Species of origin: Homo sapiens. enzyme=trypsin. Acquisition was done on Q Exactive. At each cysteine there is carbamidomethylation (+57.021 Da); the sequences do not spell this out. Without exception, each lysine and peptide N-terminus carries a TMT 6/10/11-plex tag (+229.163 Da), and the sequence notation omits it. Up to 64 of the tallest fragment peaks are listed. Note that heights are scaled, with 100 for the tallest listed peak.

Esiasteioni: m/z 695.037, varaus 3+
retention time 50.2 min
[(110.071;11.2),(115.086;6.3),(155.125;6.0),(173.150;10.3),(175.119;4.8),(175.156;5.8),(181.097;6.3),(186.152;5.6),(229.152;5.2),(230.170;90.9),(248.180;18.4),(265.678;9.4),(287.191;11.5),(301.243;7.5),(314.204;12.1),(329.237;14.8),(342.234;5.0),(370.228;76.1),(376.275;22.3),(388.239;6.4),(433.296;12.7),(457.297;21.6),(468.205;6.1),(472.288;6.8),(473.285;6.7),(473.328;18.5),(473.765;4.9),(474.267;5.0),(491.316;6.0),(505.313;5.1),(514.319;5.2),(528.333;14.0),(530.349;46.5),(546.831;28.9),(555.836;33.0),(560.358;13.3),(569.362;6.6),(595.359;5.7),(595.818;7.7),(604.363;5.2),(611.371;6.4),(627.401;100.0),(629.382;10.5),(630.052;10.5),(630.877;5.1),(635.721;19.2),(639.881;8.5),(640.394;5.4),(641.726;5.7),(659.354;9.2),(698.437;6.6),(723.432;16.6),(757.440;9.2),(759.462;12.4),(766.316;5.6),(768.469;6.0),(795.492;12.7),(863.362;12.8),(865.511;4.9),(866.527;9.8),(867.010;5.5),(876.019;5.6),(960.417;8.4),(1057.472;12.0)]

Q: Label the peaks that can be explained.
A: [(230.170, "whole tag"), (265.678, "y3(2+)"), (287.191, "b1"), (314.204, "y4(2+)"), (370.228, "b2-H3PO4"), (376.275, "y1"), (433.296, "y2"), (468.205, "b2"), (505.313, "b7-H3PO4(2+)"), (530.349, "y3"), (569.362, "PGKG internal"), (595.818, "b8-H3PO4(2+)"), (627.401, "y4"), (640.394, "PGKGA internal"), (698.437, "y5"), (759.462, "y12-H3PO4(2+)"), (795.492, "y6")]

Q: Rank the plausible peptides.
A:
  GT(+79.97)PGKGAT(+79.97)PAPPGK (confident)

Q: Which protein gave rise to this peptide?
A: Treacle protein (TCOF1, Q13428), residues 309 to 322.

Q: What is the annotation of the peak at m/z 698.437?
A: The ion y5 gives the peak at m/z 698.437; it corresponds to the last 5 residues (APPGK), charge 1+.